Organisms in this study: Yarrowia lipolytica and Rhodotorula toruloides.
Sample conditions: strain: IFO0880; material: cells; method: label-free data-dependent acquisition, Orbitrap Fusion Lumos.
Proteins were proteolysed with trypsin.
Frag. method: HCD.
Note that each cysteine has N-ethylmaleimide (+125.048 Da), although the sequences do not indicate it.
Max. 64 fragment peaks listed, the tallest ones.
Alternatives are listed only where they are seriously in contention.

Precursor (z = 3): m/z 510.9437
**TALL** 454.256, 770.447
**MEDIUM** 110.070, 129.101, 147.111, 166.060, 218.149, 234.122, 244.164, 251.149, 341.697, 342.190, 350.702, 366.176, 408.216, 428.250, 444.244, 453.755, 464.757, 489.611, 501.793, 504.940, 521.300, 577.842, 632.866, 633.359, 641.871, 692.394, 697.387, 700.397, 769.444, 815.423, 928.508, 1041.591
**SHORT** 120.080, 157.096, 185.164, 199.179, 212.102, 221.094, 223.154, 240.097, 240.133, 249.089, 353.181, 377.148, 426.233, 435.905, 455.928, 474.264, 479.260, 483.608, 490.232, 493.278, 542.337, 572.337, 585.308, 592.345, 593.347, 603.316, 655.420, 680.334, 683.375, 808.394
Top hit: M(ox)TQLLLDQKPEAK, very strong, 99%
Modified residues: oxidation on M1
Cleavages seen: 11 of 12
Fragment annotation: 129.101 y1-H2O+ | 147.111 y1+ | 218.149 y2+ | 221.094 a2+ | 249.089 b2+ | 341.697 y6-H2O++ | 342.190 y6-NH3++ | 350.702 y6++ | 377.148 b3+ | 408.216 y7++ | 426.233 y4-H2O+ | 444.244 y4+ | 464.757 y8++ | 489.611 prec-CH4SO+++ | 490.232 b4+ | 504.940 prec-H2O+++ | 521.300 y9++ | 572.337 y5+ | 577.842 y10++ | 585.308 b5-H2O+ | 603.316 b5+ | 632.866 y11-H2O++ | 633.359 y11-NH3++ | 641.871 y11++ | 683.375 y6-NH3+ | 692.394 y12++ | 700.397 y6+ | 815.423 y7+ | 928.508 y8+ | 1041.591 y9+
Probably co-isolated: IHDIIPSPK (2+, m/z 510.30): 244.164 y2+ | 251.149 b2+ | 366.176 b3+ | 428.250 y4+ | 479.260 b4+ | 592.345 b5+ | 769.444 y7+